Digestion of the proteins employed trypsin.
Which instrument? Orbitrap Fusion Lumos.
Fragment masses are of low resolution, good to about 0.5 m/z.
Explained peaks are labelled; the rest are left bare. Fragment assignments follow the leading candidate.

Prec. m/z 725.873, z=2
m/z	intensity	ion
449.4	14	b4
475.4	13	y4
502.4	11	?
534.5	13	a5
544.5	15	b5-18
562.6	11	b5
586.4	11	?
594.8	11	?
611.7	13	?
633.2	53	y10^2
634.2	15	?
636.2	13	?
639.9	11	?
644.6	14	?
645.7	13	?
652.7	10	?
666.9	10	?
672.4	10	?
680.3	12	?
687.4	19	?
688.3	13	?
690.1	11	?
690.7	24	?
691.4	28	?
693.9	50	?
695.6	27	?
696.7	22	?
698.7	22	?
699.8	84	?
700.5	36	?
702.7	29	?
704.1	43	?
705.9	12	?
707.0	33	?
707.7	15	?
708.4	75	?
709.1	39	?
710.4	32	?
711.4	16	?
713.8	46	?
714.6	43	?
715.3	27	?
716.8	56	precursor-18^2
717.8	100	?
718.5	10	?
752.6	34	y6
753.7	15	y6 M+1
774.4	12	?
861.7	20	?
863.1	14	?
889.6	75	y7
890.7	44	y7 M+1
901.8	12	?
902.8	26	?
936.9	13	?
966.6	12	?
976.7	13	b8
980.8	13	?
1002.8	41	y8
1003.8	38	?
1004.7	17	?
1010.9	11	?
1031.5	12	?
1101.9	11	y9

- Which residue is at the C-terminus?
  K = lysine.

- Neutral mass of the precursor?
  Multiplying (m/z − 1.00728) by 2 gives a neutral mass of 1449.731 Da.

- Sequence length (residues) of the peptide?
  12 amino acid residues.

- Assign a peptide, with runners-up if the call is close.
  * GEYVLHNYTQVK, very high